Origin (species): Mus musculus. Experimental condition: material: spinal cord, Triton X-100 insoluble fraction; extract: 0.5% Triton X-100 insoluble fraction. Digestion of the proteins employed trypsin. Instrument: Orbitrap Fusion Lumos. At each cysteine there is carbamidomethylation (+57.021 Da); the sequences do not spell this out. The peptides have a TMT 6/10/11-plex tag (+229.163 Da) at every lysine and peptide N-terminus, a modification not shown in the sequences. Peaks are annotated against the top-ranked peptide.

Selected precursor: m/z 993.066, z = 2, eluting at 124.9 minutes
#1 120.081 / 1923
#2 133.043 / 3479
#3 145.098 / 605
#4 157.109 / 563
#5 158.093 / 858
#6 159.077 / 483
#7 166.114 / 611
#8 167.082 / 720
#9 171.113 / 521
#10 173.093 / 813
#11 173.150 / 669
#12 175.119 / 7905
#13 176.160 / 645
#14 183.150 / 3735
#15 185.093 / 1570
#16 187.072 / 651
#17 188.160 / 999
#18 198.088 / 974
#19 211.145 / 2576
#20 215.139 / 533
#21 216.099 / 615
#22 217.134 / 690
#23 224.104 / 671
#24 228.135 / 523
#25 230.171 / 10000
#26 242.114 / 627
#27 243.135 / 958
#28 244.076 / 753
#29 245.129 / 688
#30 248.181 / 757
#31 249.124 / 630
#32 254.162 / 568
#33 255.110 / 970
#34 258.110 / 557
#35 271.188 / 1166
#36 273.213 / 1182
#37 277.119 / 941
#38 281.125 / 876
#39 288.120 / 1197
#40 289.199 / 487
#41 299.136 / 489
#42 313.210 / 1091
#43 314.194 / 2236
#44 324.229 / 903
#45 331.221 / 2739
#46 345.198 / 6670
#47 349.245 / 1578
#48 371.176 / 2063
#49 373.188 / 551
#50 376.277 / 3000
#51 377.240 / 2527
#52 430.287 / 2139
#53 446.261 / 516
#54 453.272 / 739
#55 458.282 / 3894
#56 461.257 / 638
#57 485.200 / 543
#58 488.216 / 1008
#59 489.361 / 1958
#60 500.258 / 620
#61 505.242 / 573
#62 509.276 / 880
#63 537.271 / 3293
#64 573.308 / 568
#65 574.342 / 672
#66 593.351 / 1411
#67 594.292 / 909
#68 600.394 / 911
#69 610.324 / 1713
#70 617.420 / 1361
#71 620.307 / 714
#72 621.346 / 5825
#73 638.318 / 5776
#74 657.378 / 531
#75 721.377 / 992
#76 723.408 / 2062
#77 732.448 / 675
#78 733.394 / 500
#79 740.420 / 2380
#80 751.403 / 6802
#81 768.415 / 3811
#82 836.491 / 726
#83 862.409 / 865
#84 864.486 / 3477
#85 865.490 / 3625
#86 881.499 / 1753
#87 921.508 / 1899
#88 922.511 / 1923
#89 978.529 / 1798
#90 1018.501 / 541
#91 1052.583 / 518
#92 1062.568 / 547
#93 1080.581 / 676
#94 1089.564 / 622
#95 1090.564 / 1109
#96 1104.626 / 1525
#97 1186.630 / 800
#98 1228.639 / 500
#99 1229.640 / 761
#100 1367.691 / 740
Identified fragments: 120.081: immonium F, 230.171: tag ion, 345.198: b1, 373.188: PFQ internal, 376.277: y1, 430.287: a2, 458.282: b2, 488.216: PFQD internal, 489.361: y2, 593.351: a3, 600.394: y3-NH3, 617.420: y3, 621.346: b3, 732.448: y4, 740.420: a4, 768.415: b4, 881.499: b5, 1104.626: y7
Peptide call: DIYFLPFQDQLK
Certainty: firm, 99%
Runners-up: nothing close
Formula: C90[13C]8H147N17[15N]2O24; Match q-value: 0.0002; Protein: von Willebrand factor A domain-containing protein 8 (Vwa8, Q8CC88); Location: 264-275; Species: Mus musculus
Likely interfering peptide: FCTLLGGTTADAMCPILEFEADRR, 3+, precursor 991.83. Ions: 175.119: y1, 331.221: y2, 537.271: b2, 638.318: b3, 751.403: b4, 864.486: b5, 921.508: b6, 978.529: b7